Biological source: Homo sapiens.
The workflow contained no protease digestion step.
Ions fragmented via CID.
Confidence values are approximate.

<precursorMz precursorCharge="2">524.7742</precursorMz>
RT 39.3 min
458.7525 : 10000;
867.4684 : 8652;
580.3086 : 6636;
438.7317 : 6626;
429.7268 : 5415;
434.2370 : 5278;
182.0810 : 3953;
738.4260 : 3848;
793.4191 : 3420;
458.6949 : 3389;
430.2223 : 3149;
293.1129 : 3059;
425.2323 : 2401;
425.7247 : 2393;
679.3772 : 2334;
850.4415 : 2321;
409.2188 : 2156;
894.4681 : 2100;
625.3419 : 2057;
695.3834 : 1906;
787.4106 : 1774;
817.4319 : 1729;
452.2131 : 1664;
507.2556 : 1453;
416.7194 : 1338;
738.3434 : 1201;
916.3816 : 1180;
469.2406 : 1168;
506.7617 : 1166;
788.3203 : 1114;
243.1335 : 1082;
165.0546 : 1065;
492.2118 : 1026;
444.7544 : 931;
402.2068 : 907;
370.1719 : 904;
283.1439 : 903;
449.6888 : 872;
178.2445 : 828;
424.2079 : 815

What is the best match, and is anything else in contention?
GPTNVRIEY (99%)

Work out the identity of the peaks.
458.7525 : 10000 ?;
867.4684 : 8652 b8;
580.3086 : 6636 y4;
438.7317 : 6626 y7-H2O++;
429.7268 : 5415 ?;
434.2370 : 5278 b8++;
182.0810 : 3953 y1;
738.4260 : 3848 b7;
793.4191 : 3420 y6;
458.6949 : 3389 ?;
430.2223 : 3149 ?;
293.1129 : 3059 y2-H2O;
425.2323 : 2401 b8-H2O++;
425.7247 : 2393 b8-NH3++;
679.3772 : 2334 y5;
850.4415 : 2321 b8-NH3;
409.2188 : 2156 ?;
894.4681 : 2100 y7;
625.3419 : 2057 b6;
695.3834 : 1906 ?;
787.4106 : 1774 ?;
817.4319 : 1729 ?;
452.2131 : 1664 b5-NH3;
507.2556 : 1453 ?;
416.7194 : 1338 ?;
738.3434 : 1201 ?;
916.3816 : 1180 ?;
469.2406 : 1168 b5;
506.7617 : 1166 ?;
788.3203 : 1114 ?;
243.1335 : 1082 int(IE);
165.0546 : 1065 ?;
492.2118 : 1026 ?;
444.7544 : 931 ?;
402.2068 : 907 ?;
370.1719 : 904 b4;
283.1439 : 903 ?;
449.6888 : 872 ?;
178.2445 : 828 ?;
424.2079 : 815 y3

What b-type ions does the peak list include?
b4, b5, b6, b7 and b8.

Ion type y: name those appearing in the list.
y1, y3, y4, y5, y6 and y7.

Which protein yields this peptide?
Cytokine-inducible SH2-containing protein (CISH, Q9NSE2), residues 125 to 133.

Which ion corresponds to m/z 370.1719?
The ion b4 gives the peak at m/z 370.1719; it corresponds to the first 4 residues (GPTN), charge 1+.